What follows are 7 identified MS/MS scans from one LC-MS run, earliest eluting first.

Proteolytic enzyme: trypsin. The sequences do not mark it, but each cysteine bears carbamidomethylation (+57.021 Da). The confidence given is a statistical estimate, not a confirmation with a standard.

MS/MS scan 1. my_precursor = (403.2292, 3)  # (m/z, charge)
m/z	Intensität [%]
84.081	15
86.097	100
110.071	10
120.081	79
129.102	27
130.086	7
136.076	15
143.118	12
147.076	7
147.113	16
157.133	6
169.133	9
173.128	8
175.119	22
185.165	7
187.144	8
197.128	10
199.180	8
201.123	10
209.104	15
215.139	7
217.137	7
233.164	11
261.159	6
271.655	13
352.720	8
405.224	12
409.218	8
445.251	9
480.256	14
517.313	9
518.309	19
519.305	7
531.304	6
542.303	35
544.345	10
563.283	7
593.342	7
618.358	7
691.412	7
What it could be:
- HAPVLFPNVGR isolated at M+1 [confident, 99%]
Formula: C56H87N17O13 | Monoisotopic mass: 1205.6669 Da | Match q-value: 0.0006 | Neutral mass: 1206.666 Da (M+1 peak) | Order taken from the database: H1-A2, P3-V4, N8-G10
Peak annotations: 86.097 [imm. L/I]; 110.071 [imm. H]; 120.081 [imm. F]; 169.133 [internal-PV-CO]; 175.119 [y1]; 197.128 [internal-PV]; 209.104 [b2]; 233.164 [internal-LF-CO]; 261.159 [internal-LF]; 271.655 [y5++]; 405.224 [b4]; 445.251 [y4]; 518.309 [b5]; 542.303 [y5]

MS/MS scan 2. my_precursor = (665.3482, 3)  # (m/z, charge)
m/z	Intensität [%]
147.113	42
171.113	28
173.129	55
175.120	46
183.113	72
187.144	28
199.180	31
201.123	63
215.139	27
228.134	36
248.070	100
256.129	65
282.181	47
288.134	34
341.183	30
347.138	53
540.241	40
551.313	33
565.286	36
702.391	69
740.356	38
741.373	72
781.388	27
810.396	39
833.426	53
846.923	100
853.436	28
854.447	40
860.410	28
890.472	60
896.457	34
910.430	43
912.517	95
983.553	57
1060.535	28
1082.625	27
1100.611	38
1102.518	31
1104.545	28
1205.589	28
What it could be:
- VTVPDKFTGDVMGDLNKR isolated at M+2 [probable, 90%]
Formula: C86H142N24O28S | Monoisotopic mass: 1991.0146 Da | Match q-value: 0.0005 | Neutral mass: 1993.023 Da (M+2 peak) | Order taken from the database: V1-T2, P4-F7, G9-D10, G13-K17
Peak annotations: 173.129 [a2]; 175.120 [y1]; 183.113 [b2-H2O]; 201.123 [b2]; 282.181 [b3-H2O]; 341.183 [internal-PDK]; 702.391 [y6]; 833.426 [y7]; 846.923 [y15++]; 896.457 [y16++]; 1060.535 [b10]; 1104.545 [y10]; 1205.589 [y11]

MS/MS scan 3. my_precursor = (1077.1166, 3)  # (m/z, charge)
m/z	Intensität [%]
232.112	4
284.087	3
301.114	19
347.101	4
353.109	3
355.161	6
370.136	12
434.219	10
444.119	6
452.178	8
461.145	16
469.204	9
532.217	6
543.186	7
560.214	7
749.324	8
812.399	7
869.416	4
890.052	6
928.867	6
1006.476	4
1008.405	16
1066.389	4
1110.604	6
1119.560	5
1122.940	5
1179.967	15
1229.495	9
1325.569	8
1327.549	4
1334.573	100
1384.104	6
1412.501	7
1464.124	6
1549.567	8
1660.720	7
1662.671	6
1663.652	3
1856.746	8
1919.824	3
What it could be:
- NGECVPLVNLCDGHLHCEDGSDEADCVR isolated at M+2 [confident, 99%]
Formula: C127H199N41O50S4 | Monoisotopic mass: 3226.3172 Da | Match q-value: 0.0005 | Species: Homo sapiens | Neutral mass: 3228.328 Da (M+2 peak) | Order taken from the database: N1-E3, P6-L7, C11-D12, G13-L15, C17-D19, G20-D22, E23-D25, C26-R28
Peak annotations: 284.087 [b3-NH3]; 301.114 [b3]; 347.101 [internal-GEC]; 434.219 [y3]; 444.119 [b4-NH3]; 461.145 [b4]; 532.217 [y4-NH3]; 543.186 [b5-NH3]; 560.214 [b5]; 749.324 [y6]; 869.416 [b8]; 928.867 [y16++]; 1008.405 [y9]; 1066.389 [y18++]; 1122.940 [y19++]; 1179.967 [y20++]; 1229.495 [y21++]; 1325.569 [y23-H2O++]; 1334.573 [y23++]; 1384.104 [y24++]; 1412.501 [y12]; 1464.124 [y25++]; 1549.567 [y13]; 1856.746 [y16]

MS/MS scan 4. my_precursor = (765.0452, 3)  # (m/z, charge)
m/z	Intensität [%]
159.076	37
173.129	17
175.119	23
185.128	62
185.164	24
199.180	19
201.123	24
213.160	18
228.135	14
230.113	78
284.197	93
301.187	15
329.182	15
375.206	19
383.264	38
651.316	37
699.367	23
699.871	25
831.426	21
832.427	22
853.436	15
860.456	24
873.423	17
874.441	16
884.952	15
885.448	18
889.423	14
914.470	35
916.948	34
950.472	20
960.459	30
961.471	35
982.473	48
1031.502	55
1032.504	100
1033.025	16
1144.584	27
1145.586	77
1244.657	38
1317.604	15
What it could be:
- TGAVMSYM(+15.99)NYGIKPDIVSMAK isolated at M+1 [probable, 85%]
Formula: C100H162N24O31S3 | Monoisotopic mass: 2291.1000 Da | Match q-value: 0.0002 | Neutral mass: 2292.114 Da (M+1 peak) | Order taken from the database: T1-G2, Y7-K13, P14-K21
Peak annotations: 159.076 [b2]; 201.123 [y2-NH3]; 228.135 [internal-GAV]; 230.113 [b3]; 301.187 [a4]; 329.182 [b4]; 860.456 [y8]; 873.423 [y15++]; 884.952 [y16-CH4SO++]; 885.448 [y16-CH4SO++ 13C]; 916.948 [y16++]; 950.472 [y17-CH4SO++]; 982.473 [y17++]

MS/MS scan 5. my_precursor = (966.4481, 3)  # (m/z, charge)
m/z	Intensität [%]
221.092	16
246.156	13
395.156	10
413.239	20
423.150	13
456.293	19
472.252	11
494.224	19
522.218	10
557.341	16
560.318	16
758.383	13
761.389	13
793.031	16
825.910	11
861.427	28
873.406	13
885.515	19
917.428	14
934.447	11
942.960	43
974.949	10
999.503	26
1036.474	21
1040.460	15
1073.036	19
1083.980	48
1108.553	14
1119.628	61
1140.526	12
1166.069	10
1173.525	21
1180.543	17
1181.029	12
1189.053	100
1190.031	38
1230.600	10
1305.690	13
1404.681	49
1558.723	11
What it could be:
- GYTDEEAFIFAETDGEPHNTITPIAR isolated at M+3 [probable, 90%]
Formula: C128H188N32O45 | Monoisotopic mass: 2893.3406 Da | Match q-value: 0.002 | Neutral mass: 2896.322 Da (M+3 peak) | Order taken from the database: G1-Y2, T3-F10, T13-D14, G15-E16, P17-H18, N19-I21, P23-I24, A25-R26
Peak annotations: 221.092 [b2]; 246.156 [y2]; 413.239 [internal-TITP]; 456.293 [y4]; 557.341 [y5]; 560.318 [y10++]; 761.389 [y14++]; 825.910 [y15++]; 861.427 [y16++]; 885.515 [y8]; 1119.628 [y10]; 1305.690 [y12]

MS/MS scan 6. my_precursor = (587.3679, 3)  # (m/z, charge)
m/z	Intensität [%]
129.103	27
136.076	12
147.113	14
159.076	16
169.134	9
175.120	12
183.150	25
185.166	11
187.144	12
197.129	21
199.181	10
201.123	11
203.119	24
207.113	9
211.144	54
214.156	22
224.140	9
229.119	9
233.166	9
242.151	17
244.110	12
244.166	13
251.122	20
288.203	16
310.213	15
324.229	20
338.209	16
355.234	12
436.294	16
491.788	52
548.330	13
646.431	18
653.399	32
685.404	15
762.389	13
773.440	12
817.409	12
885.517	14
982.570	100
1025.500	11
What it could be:
- QLIVPLIPSIVDRAPK isolated at M+1 [confident, 99%]
Formula: C82H143N21O21 | Monoisotopic mass: 1758.0767 Da | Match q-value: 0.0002 | Neutral mass: 1759.082 Da (M+1 peak) | Order taken from the database: Q1-L2, P5-L6, S9-I10, V11-A14
Peak annotations: 129.103 [y1-H2O]; 147.113 [y1]; 169.134 [internal-VP-CO]; 183.150 [internal-PL-CO]; 197.129 [internal-VP]; 201.123 [internal-SI]; 211.144 [internal-PL]; 214.156 [a2]; 224.140 [b2-H2O]; 242.151 [b2]; 244.166 [y2]; 310.213 [internal-IVP]; 324.229 [internal-PLI]; 338.209 [b3-NH3]; 355.234 [b3]; 436.294 [b4-H2O]; 491.788 [y9++]; 548.330 [y10++]; 646.431 [b6-H2O]; 653.399 [y12++]; 685.404 [y6]; 885.517 [y8]; 982.570 [y9]

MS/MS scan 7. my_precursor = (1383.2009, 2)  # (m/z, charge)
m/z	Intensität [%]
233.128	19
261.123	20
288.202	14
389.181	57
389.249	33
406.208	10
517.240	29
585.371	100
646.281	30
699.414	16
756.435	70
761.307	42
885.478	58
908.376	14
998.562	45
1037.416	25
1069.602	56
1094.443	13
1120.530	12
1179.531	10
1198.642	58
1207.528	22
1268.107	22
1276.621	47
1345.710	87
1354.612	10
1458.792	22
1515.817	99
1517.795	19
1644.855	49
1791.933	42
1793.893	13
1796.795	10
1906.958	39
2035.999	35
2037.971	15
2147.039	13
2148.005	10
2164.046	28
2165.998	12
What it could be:
- VLPYQQEDFEGLFEALEGNPVTIR isolated at M+1 [confident, 99%]
Formula: C126H190N30O40 | Monoisotopic mass: 2763.3756 Da | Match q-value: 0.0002 | Neutral mass: 2764.387 Da (M+1 peak) | Order taken from the database: V1-L2, P3-Q5, P20-V21, I23-R24
Peak annotations: 233.128 [internal-PY-CO]; 261.123 [internal-PY]; 288.202 [y2]; 389.181 [internal-PYQ]; 389.249 [y3]; 517.240 [internal-PYQQ]; 585.371 [y5]; 646.281 [internal-PYQQE]; 699.414 [y6]; 756.435 [y7]; 761.307 [internal-PYQQED]; 885.478 [y8]; 998.562 [y9]; 1069.602 [y10]; 1120.530 [b9]; 1198.642 [y11]; 1268.107 [y22-NH3++]; 1276.621 [y22++]; 1345.710 [y12]; 1458.792 [y13]; 1515.817 [y14]; 1644.855 [y15]; 1791.933 [y16]; 1906.958 [y17]; 2035.999 [y18]; 2147.039 [y19-NH3]; 2164.046 [y19]